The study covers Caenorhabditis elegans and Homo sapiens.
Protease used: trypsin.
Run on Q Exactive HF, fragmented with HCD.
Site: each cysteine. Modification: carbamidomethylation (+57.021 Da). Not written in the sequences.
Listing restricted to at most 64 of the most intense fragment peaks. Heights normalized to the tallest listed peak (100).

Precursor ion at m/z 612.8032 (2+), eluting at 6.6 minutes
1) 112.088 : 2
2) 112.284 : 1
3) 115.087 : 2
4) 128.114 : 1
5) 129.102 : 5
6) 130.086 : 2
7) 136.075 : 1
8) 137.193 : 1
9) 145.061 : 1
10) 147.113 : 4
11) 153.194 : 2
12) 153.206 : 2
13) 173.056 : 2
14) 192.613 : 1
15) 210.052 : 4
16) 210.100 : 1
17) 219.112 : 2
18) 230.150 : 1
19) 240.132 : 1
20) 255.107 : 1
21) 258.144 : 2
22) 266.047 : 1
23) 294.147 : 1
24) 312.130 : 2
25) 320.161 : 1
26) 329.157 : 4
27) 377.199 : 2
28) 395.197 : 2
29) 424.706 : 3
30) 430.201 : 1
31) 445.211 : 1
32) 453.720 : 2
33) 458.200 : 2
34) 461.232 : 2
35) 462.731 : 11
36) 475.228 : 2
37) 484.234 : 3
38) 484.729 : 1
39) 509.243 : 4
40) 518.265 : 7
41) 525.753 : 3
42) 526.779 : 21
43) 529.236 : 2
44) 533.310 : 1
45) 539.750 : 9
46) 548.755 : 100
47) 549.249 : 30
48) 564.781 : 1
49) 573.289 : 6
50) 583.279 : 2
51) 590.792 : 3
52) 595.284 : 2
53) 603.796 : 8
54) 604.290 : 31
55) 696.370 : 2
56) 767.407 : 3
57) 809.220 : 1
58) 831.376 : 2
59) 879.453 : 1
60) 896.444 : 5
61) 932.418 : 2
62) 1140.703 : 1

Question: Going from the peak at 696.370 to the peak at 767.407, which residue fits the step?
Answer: A gap of 71.037 fits alanine (A), residue mass 71.037.

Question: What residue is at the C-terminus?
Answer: Residue: lysine (K).

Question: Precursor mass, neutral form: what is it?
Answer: M = (m/z − 1.00728) × 2 = 1223.592 Da.

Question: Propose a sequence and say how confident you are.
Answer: GDREAYRTEK (99%)

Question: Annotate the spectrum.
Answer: 112.088 [R-NH3 immonium] | 129.102 [y1-H2O] | 130.086 [y1-NH3] | 136.075 [Y immonium] | 145.061 [a2] | 147.113 [y1] | 173.056 [b2] | 258.144 [y2-H2O] | 312.130 [b3-NH3] | 329.157 [b3] | 377.199 [y3] | 424.706 [b7(2+)] | 458.200 [b4] | 475.228 [b8(2+)] | 518.265 [y8-NH3(2+)] | 526.779 [y8(2+)] | 529.236 [b5] | 533.310 [y4] | 539.750 [b9(2+)] | 603.796 [parent-H2O(2+)] | 604.290 [parent-NH3(2+)] | 696.370 [y5] | 767.407 [y6] | 831.376 [b7-NH3] | 896.444 [y7] | 932.418 [b8-NH3]

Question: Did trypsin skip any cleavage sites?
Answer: 2 missed: after R3 and R7.

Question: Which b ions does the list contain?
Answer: b2, b3, b4, b5, b7, b8 and b9.